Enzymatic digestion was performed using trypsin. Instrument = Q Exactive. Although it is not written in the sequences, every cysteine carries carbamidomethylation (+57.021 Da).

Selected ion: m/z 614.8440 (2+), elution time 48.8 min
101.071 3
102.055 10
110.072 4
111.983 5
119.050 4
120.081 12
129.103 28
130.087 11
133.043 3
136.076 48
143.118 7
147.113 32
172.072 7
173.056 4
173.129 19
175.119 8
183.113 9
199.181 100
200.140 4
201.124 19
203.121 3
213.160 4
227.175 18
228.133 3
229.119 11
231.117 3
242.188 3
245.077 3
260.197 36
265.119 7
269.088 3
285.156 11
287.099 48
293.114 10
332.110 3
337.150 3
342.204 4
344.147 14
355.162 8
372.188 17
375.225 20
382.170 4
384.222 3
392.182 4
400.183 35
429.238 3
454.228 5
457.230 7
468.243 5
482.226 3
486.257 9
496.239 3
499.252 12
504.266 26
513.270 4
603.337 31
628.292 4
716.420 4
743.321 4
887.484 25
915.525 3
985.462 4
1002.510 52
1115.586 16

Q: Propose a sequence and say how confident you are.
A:
1. ILDGNIVEDIK (prob. 0.99)

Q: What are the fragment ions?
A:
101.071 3 n/a
102.055 10 immonium E
110.072 4 n/a
111.983 5 n/a
119.050 4 n/a
120.081 12 n/a
129.103 28 y1-H2O
130.087 11 y1-NH3
133.043 3 n/a
136.076 48 n/a
143.118 7 n/a
147.113 32 y1
172.072 7 internal-GN
173.056 4 internal-DG
173.129 19 n/a
175.119 8 n/a
183.113 9 n/a
199.181 100 a2
200.140 4 internal-NI-CO
201.124 19 internal-LD-CO
203.121 3 n/a
213.160 4 internal-IV
227.175 18 b2
228.133 3 internal-NI
229.119 11 internal-LD
231.117 3 n/a
242.188 3 y2-H2O
245.077 3 internal-ED
260.197 36 y2
265.119 7 n/a
269.088 3 n/a
285.156 11 internal-GNI
287.099 48 internal-DGN
293.114 10 n/a
332.110 3 n/a
337.150 3 n/a
342.204 4 b3
344.147 14 internal-VED
355.162 8 n/a
372.188 17 n/a
375.225 20 y3
382.170 4 n/a
384.222 3 internal-GNIV
392.182 4 n/a
400.183 35 internal-LDGN
429.238 3 n/a
454.228 5 n/a
457.230 7 internal-IVED
468.243 5 n/a
482.226 3 n/a
486.257 9 y4-H2O
496.239 3 b5-NH3
499.252 12 n/a
504.266 26 y4
513.270 4 b5
603.337 31 y5
628.292 4 n/a
716.420 4 y6
743.321 4 n/a
887.484 25 y8
915.525 3 n/a
985.462 4 n/a
1002.510 52 y9
1115.586 16 y10

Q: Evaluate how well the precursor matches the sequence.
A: Error +1.9 ppm vs. calculated m/z 614.8428.